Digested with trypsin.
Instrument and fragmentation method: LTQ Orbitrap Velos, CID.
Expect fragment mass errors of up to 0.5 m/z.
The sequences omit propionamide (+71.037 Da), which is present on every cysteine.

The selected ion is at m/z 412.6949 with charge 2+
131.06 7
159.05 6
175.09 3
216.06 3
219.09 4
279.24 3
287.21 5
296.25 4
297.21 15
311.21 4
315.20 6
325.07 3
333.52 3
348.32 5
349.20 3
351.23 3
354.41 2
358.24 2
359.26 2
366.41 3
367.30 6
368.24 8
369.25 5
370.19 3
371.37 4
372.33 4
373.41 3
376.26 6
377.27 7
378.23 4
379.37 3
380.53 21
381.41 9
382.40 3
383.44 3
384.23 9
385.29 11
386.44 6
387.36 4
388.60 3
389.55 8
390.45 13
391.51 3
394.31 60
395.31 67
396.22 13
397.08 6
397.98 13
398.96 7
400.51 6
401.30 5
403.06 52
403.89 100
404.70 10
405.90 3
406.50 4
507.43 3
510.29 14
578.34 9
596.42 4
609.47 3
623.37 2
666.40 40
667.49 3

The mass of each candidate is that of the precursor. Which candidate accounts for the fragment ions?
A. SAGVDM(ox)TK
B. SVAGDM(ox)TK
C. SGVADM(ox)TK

SAGVDM(ox)TK, option A.

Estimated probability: 0.98
Annotation:
- a2, 131.06
- b2, 159.05
- b4-H2O, 297.21
- b4, 315.20
- y3-H2O, 377.27
- y3, 395.31
- y3 M+1, 396.22
- precursor-H2O^2+, 403.89
- y4, 510.29
- y6, 666.40
- y6 M+1, 667.49